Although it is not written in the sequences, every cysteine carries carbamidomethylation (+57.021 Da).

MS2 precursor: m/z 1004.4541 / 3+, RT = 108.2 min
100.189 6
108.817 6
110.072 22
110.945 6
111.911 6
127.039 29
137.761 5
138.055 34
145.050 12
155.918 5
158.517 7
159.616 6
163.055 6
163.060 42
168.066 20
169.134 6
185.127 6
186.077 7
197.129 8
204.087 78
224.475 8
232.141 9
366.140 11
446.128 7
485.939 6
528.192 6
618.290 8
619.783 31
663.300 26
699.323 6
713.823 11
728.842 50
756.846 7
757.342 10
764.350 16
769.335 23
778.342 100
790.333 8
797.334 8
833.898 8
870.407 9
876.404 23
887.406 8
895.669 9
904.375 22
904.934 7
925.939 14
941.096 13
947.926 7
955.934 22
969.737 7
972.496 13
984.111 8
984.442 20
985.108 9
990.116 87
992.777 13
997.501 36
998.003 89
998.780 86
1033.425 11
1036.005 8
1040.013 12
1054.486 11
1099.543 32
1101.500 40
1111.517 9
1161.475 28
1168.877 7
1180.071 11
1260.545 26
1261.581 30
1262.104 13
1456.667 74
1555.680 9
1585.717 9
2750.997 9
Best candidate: [+43.0058]-FPDREENAVHSTEPVVQENGDEAGEGR (prob. 0.90)
Mods: carbamylation on the N-terminus
Molecular formula: C123H187N39O50
Calculated mass: 3010.3289 Da
Error: +3.8 ppm
Share of listed intensity explained: 47%
Backbone bonds with an ion: 14 of 26
Protein: Vigilin (HDLBP, Q00341)
Location: 909-935
Residues the ladder does not order: P2-D3, R4-V9, P14-V15, G20-D21, E22-E25, G26-R27
Annotation:
imm H	110.072
internal PV-CO	169.134
internal PV	197.129
y2	232.141
y6	618.290
b10(2+)	619.783
b11(2+)	663.300
b12(2+)	713.823
y14(2+)	728.842
b13-H2O(2+)	769.335
b13(2+)	778.342
y8	790.333
y24(3+)	870.407
b15(2+)	876.404
y17(2+)	887.406
y9	904.375
b16(2+)	925.939
y26(3+)	941.096
y18(2+)	955.934
precursor-NH3(3+)	998.780
y10	1033.425
b18(2+)	1054.486
b9	1101.500
b19(2+)	1111.517
y11	1161.475
y12	1260.545
y14	1456.667
b13	1555.680
y15	1585.717

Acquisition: Species: Homo sapiens. The sample: material: cells; strain: 143B.TK- and its rho0 derivative (mixed); method: SILAC labelling, Q Exactive; silac mix: rho0 cells versus parental 143B.TK- cells. The peptides result from digestion with trypsin. Fragmentation used: HCD.